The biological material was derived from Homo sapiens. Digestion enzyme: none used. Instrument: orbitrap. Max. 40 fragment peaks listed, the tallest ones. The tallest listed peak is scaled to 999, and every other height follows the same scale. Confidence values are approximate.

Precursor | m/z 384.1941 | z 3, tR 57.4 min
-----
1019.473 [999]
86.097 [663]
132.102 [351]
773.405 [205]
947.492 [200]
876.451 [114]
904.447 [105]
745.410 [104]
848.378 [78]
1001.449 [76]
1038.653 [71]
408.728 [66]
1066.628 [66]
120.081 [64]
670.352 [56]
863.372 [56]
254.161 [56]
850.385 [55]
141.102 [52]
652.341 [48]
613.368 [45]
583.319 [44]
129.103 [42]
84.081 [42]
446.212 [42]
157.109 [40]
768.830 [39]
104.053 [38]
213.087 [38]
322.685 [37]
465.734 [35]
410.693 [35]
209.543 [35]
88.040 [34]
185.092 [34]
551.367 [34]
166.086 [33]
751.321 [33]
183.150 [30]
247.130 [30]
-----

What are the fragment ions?
132.10 is y1, 247.13 is y2, 254.16 is b2, 322.69 is b5²⁺, 773.41 is b6, 904.45 is b7, 1019.47 is b8, 745.41 is a6, 876.45 is a7, 86.10 is L/I immonium, 88.04 is D immonium, 104.05 is M immonium, 120.08 is F immonium

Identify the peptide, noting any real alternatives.
RPFSREMDL
Certainty: high, 99%

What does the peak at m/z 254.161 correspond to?
Ion b2 is the peak at m/z 254.161: the first 2 residues (RP), charge 1+.

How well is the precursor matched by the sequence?
The deviation from the calculated m/z of 384.1940 is +0.3 ppm.

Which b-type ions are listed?
b2, b5, b6, b7 and b8.

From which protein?
Receptor-type tyrosine-protein kinase FLT3 (FLT3, P36888), residues 973 to 981.